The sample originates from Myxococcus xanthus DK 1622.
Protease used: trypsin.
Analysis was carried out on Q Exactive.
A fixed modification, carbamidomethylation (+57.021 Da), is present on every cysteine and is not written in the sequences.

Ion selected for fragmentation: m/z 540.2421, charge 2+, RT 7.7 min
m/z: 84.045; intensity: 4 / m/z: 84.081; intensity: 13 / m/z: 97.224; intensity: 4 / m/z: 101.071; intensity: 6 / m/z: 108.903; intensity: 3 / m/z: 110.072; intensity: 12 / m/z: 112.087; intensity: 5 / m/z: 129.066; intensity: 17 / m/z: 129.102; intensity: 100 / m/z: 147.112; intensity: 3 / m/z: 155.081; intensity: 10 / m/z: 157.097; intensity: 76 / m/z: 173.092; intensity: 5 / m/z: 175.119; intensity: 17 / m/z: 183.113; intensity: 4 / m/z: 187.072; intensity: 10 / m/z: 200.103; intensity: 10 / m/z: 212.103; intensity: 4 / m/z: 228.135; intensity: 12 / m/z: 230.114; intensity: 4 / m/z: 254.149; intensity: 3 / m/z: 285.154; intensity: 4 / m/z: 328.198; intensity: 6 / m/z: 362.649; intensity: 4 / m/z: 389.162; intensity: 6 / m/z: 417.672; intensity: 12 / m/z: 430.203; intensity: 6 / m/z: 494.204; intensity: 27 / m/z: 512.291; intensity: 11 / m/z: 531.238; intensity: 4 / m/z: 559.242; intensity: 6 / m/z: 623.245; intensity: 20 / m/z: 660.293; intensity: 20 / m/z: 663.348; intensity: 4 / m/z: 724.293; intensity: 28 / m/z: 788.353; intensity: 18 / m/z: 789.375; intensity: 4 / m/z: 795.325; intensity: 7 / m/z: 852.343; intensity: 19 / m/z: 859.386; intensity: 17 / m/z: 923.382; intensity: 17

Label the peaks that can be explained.
84.045 Imm-E-H2O, 101.071 int AG-CO, 112.087 Imm-R-NH3, 129.066 int AG, 129.102 a2, 155.081 int AT-H2O, 157.097 b2, 173.092 int AT, 175.119 y1, 187.072 int EG, 200.103 int AGA, 212.103 int GAT-H2O, 228.135 b3, 230.114 int GAT, 285.154 b4, 362.649 y6++, 389.162 y7-H2O++, 417.672 y8-H2O++, 430.203 y4-CH4SO, 494.204 y4, 531.238 parent-H2O++, 623.245 y5, 660.293 y6-CH4SO, 724.293 y6, 788.353 y8-CH4SO, 795.325 y7, 852.343 y8, 859.386 y9-CH4SO, 923.382 y9

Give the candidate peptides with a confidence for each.
GVAGATEGM[Oxidation]DR, 0.99

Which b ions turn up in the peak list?
b2, b3 and b4.